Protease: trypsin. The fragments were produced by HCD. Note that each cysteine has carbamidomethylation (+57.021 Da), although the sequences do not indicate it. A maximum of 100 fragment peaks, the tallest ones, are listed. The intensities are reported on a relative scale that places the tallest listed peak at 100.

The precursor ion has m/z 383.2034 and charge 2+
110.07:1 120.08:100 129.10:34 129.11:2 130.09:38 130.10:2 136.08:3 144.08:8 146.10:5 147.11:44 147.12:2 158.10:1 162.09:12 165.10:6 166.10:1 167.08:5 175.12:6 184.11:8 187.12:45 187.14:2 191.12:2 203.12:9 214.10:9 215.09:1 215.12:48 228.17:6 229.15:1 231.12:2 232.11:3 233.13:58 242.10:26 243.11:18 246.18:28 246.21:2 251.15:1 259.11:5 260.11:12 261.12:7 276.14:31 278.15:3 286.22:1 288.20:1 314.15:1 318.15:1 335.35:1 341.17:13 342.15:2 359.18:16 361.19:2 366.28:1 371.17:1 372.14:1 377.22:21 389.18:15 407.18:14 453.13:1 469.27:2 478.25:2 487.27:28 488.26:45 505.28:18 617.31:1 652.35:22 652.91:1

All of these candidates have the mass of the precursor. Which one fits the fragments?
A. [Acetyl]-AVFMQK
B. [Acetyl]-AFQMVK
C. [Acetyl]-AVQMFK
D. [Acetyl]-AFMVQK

B, peptide [Acetyl]-AFQMVK. Matching b and y ions: 2 for A, 7 for B, 2 for C and 4 for D.

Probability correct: 0.99
Annotation: 120.08 imm. F, 129.10 y_1-H2O, 130.09 y_1-NH3, 147.11 y_1, 203.12 int(MV-CO), 228.17 y_2-H2O, 229.15 y_2-NH3, 231.12 int(MV), 232.11 int(QM-CO), 233.13 a_2, 243.11 b_2-H2O, 246.18 y_2, 260.11 int(QM), 261.12 b_2, 276.14 int(FQ), 359.18 int(QMV), 361.19 a_3, 371.17 b_3-H2O, 377.22 y_3, 389.18 b_3, 407.18 int(FQM), 487.27 y_4-H2O, 488.26 y_4-NH3, 505.28 y_4, 652.35 y_5